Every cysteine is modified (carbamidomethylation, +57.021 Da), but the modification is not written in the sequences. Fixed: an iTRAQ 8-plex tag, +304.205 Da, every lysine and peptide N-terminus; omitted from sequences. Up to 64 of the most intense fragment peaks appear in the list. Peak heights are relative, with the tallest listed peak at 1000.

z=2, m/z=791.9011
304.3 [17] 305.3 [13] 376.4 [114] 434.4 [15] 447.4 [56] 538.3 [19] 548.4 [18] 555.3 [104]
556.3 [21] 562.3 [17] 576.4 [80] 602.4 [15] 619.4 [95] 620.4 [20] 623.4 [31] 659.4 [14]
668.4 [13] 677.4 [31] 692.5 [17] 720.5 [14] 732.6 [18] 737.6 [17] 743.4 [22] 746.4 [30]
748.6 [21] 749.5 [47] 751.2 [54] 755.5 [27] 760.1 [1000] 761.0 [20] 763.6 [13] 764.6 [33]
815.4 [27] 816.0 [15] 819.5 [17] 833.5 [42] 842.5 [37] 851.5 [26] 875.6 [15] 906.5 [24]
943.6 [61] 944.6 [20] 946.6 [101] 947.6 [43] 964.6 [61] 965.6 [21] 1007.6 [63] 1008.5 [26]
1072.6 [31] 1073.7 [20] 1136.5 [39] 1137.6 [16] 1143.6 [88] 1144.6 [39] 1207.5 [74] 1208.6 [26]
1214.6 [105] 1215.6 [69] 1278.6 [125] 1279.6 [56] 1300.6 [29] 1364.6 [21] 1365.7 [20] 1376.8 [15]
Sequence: AAETSSIPAM[+15.9949]ER
Probability: 99%
Modifications: oxidation on M10
Formula: C58[13C]7H111N18[15N]O24S
Theoretical neutral mass: 1581.7975 Da
Matched intensity: 30%
Bond coverage: 7 of 11
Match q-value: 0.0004
Peak annotations:
304.3 [17][unknown] 305.3 [13][unknown] 376.4 [114][b1] 434.4 [15][unknown] 447.4 [56][b2] 538.3 [19][unknown] 548.4 [18][a3] 555.3 [104][unknown]
556.3 [21][unknown] 562.3 [17][unknown] 576.4 [80][b3] 602.4 [15][unknown] 619.4 [95][y5] 620.4 [20][y5 isotope] 623.4 [31][unknown] 659.4 [14][b4-H2O]
668.4 [13][unknown] 677.4 [31][b4] 692.5 [17][unknown] 720.5 [14][unknown] 732.6 [18][unknown] 737.6 [17][unknown] 743.4 [22][unknown] 746.4 [30][b5-H2O]
748.6 [21][unknown] 749.5 [47][unknown] 751.2 [54][unknown] 755.5 [27][unknown] 760.1 [1000][unknown] 761.0 [20][unknown] 763.6 [13][unknown] 764.6 [33][b5]
815.4 [27][unknown] 816.0 [15][unknown] 819.5 [17][unknown] 833.5 [42][b6-H2O] 842.5 [37][unknown] 851.5 [26][b6] 875.6 [15][unknown] 906.5 [24][y8]
943.6 [61][unknown] 944.6 [20][unknown] 946.6 [101][b7-H2O] 947.6 [43][unknown] 964.6 [61][b7] 965.6 [21][b7 isotope] 1007.6 [63][y9] 1008.5 [26][y9 isotope]
1072.6 [31][unknown] 1073.7 [20][unknown] 1136.5 [39][y10] 1137.6 [16][y10 isotope] 1143.6 [88][unknown] 1144.6 [39][unknown] 1207.5 [74][y11] 1208.6 [26][y11 isotope]
1214.6 [105][unknown] 1215.6 [69][unknown] 1278.6 [125][unknown] 1279.6 [56][unknown] 1300.6 [29][unknown] 1364.6 [21][unknown] 1365.7 [20][unknown] 1376.8 [15][unknown]

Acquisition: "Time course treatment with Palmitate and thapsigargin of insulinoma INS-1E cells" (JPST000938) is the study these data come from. Species sampled: Rattus rattus. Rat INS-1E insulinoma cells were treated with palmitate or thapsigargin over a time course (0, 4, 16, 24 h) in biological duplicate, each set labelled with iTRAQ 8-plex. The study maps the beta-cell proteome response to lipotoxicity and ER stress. Recorded for this sample: material: INS-1E insulinoma cells; strain: INS-1E. Proteolytic enzyme: trypsin. Instrument and fragmentation method: LTQ Orbitrap Velos, CID. Fragment masses are of low resolution, good to about 0.5 m/z.